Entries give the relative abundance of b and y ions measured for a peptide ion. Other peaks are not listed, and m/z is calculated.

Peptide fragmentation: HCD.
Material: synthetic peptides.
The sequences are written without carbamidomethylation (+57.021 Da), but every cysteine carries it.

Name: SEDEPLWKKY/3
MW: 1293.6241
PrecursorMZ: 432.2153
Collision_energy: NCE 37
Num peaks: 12
182.08 25 y1
217.08 100 b2
310.18 64 y2
312.68 2 y4^2+
332.11 12 b3
369.22 4 y5^2+
417.75 40 y6^2+
438.27 40 y3
461.15 4 b4
624.35 38 y4
737.43 16 y5
834.49 21 y6

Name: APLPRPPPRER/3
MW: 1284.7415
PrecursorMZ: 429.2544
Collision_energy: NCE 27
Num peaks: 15
169.10 39 b2
175.12 33 y1
268.17 2 b5^2+
282.18 10 b3
304.16 4 y2
316.70 3 b6^2+
376.21 15 y6^2+
491.80 5 b9^2+
502.79 100 y8^2+
556.32 17 b10^2+
557.32 7 y4
559.33 76 y9^2+
607.86 78 y10^2+
751.42 9 y6
1117.66 2 y9

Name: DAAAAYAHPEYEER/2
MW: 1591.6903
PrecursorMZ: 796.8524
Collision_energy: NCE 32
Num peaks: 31
175.12 10 y1
187.07 21 b2
258.11 44 b3
304.16 19 y2
329.15 36 b4
400.18 30 b5
433.20 2 y3
480.21 13 y7^2+
515.73 3 y8^2+
563.25 14 b6
596.27 11 y4
597.26 12 y9^2+
632.78 11 y10^2+
634.28 10 b7
668.30 10 y11^2+
703.82 8 y12^2+
725.31 4 y5
739.34 5 y13^2+
771.34 12 b8
822.36 100 y6
868.39 1 b9
959.42 41 y7
997.44 1 b10
1030.46 34 y8
1160.50 1 b11
1193.52 27 y9
1264.56 18 y10
1289.54 3 b12
1335.60 7 y11
1406.63 2 y12
1418.59 1 b13

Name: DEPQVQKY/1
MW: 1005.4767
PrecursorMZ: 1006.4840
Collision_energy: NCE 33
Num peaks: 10
245.08 18 b2
310.18 48 y2
342.13 13 b3
438.23 37 y3
470.19 71 b4
537.30 33 y4
569.26 53 b5
697.32 8 b6
762.41 100 y6
891.46 19 y7

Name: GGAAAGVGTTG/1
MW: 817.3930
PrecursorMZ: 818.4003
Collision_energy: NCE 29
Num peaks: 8
257.12 38 b4
328.16 22 b5
385.18 100 b6
484.25 98 b7
491.25 56 y6
541.27 20 b8
562.28 34 y7
642.32 27 b9

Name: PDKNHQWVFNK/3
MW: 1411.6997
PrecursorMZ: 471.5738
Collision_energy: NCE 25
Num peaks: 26
147.11 20 y1
213.09 17 b2
261.16 19 y2
296.65 24 b5^2+
341.18 3 b3
347.19 1 y5^2+
360.67 60 b6^2+
408.22 35 y3
411.22 11 y6^2+
453.71 27 b7^2+
455.22 5 b4
479.75 7 y7^2+
503.25 37 b8^2+
507.29 33 y4
536.77 11 y8^2+
576.78 27 b9^2+
592.28 29 b5
600.82 39 y9^2+
633.80 20 b10^2+
658.33 100 y10^2+
693.37 53 y5
720.34 5 b6
821.43 14 y6
906.42 1 b7
1005.49 4 b8
1072.53 1 y8

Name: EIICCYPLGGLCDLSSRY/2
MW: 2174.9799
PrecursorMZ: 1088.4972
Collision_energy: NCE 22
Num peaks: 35
243.13 16 b2
338.18 4 y2
356.22 8 b3
425.21 9 y3
512.25 19 y4
516.25 6 b4
625.33 8 y5
669.33 5 y12^2+
676.28 8 b5
740.36 6 y6
750.86 5 y13^2+
830.88 1 y14^2+
839.34 13 b6
900.39 12 y7
910.89 15 y15^2+
936.40 2 b7
967.43 12 y16^2+
997.96 2 b17^2+
1013.47 5 y8
1049.48 4 b8
1070.49 14 y9
1106.50 3 b9
1127.52 31 y10
1163.52 2 b10
1240.60 5 y11
1276.61 2 b11
1337.65 100 y12
1436.64 1 b12
1500.72 17 y13
1551.66 1 b13
1660.75 11 y14
1664.75 2 b14
1751.78 1 b15
1820.78 6 y15
1933.86 1 y16

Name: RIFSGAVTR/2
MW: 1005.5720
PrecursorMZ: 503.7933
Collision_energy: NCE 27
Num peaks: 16
175.12 2 y1
270.19 1 b2
276.17 1 y2
316.68 1 b6^2+
366.21 1 b7^2+
375.24 1 y3
416.74 1 b8^2+
446.27 1 y4
504.29 100 b4
561.31 1 b5
590.33 1 y6
632.35 1 b6
731.42 1 b7
737.39 1 y7
832.47 1 b8
850.48 1 y8

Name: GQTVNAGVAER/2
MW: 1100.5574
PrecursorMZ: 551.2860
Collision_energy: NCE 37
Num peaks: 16
175.12 31 y1
186.09 57 b2
266.15 3 y5^2+
287.14 26 b3
304.16 5 y2
375.20 19 y3
386.20 2 b4
474.27 8 y4
531.29 56 y5
571.28 1 b6
602.33 53 y6
716.37 100 y7
798.41 3 b9
815.44 36 y8
916.48 48 y9
927.45 1 b10

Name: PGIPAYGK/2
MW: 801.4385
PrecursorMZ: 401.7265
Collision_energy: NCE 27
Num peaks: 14
147.11 6 y1
155.08 56 b2
204.13 9 y2
268.17 23 b3
324.69 1 y6^2+
365.22 1 b4
367.20 15 y3
436.26 2 b5
438.23 5 y4
535.29 100 y5
599.32 1 b6
648.37 9 y6
656.34 2 b7
705.39 30 y7